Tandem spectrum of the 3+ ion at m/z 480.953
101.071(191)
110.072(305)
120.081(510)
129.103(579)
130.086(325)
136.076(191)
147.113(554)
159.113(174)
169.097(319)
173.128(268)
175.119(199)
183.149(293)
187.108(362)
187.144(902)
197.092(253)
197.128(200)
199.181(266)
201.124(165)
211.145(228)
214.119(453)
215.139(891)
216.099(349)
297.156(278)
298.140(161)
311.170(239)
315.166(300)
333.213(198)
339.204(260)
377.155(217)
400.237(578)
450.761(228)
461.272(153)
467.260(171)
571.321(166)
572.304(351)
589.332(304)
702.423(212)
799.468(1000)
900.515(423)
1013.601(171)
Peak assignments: 147.11: y1+, 333.21: y2+, 461.27: y3+, 589.33: y4+, 799.47: y6+, 400.24: y6++, 900.52: y7+, 450.76: y7++, 1013.60: y8+, 214.12: b2+, 315.17: b3+, 129.10: y1-H2O+, 130.09: y1-NH3+, 571.32: y4-H2O+, 572.30: y4-NH3+, 197.09: b2-NH3+, 297.16: b3-H2O+, 298.14: b3-NH3+, 183.15: PL-CO internal, 187.14: TL-CO internal, 197.13: TL-H2O internal, 211.15: PL internal, 215.14: TL internal, 216.10: NT internal, 339.20: PLQ internal, 467.26: PLQQ internal, 101.07: imm. Q
Best match: VNTLITPLQQK[+58.0055]K 75%
Measured neutral mass: 1439.837 Da

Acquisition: Species listed for the study: Caenorhabditis elegans and Homo sapiens. enzyme=trypsin. These are HCD spectra acquired on Q Exactive HF.